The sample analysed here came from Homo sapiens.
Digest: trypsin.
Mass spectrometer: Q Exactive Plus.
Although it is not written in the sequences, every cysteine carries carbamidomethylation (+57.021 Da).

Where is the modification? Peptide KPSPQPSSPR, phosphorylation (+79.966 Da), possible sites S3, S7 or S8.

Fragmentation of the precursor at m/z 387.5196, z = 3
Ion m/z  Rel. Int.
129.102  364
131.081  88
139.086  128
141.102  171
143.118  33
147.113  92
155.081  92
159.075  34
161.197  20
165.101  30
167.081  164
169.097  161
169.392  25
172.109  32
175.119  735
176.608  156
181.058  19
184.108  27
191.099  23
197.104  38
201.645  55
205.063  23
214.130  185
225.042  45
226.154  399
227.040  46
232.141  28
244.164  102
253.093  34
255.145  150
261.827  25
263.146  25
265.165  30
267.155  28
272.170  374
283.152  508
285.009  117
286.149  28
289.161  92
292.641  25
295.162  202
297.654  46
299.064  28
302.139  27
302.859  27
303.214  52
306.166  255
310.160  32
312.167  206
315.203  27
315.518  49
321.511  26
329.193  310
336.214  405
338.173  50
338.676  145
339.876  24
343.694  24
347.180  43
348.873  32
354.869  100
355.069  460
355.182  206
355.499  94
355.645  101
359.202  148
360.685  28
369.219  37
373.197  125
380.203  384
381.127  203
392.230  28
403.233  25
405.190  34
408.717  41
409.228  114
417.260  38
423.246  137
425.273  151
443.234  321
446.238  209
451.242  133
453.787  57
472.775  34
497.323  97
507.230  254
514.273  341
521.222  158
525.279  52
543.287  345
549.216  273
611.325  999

The signal assigned to y4 at 446.238 and y5 at 543.287 is compatible with S3 and not with S7. Compatible with y3 at 359.202, y4 at 446.238 and y5 at 543.287: S3. Not compatible: S8. The modification is placed on S3, which gives KPS(ph)PQPSSPR.

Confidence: 0.95
Fragment ions:
mz,ion
175.12,y1
226.15,b2
255.15,y2-17
263.15,y5-18^2
272.17,y2
359.20,y3
392.23,b4-98
446.24,y4
525.28,y5-18
543.29,y5
Likely also present: RGS(ph)PAPANPGR/3 at m/z 387.18, with b2 214.13, y2 232.14, y3 329.19, b3 381.13, y4 443.23, y5 514.27, b5 549.22, y6 611.33